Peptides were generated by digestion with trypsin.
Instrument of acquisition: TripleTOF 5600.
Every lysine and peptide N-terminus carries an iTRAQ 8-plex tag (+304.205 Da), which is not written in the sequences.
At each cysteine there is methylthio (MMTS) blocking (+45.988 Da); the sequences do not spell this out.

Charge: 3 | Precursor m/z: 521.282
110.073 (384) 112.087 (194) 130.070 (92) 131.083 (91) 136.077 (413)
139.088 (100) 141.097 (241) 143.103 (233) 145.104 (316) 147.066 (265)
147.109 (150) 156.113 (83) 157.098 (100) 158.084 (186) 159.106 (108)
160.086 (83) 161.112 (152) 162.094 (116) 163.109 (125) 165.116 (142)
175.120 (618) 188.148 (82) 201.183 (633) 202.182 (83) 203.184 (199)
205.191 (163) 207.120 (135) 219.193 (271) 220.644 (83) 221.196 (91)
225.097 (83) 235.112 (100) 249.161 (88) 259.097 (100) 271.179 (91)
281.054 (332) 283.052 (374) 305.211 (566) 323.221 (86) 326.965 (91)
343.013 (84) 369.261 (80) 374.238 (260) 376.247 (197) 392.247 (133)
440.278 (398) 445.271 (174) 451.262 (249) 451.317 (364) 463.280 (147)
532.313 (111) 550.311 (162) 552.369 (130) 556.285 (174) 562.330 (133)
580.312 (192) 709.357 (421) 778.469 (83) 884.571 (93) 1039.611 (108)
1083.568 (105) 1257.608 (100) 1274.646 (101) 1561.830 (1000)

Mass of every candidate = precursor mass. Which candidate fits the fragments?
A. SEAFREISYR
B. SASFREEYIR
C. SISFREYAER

Chosen: B (SASFREEYIR). Matched b and y ion counts: 2 for A, 9 for B and 2 for C.

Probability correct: 99%
Annotation: immonium R-NH3 = 112.09, immonium Y = 136.08, y1 = 175.12, y2-NH3 = 271.18, b1 = 392.25, b2-H2O = 445.27, y3 = 451.26, b2 = 463.28, b3-H2O = 532.31, b3 = 550.31, b7^2 = 556.29, y4 = 580.31, y5 = 709.36, b8-NH3 = 1257.61, b8 = 1274.65, prec = 1561.83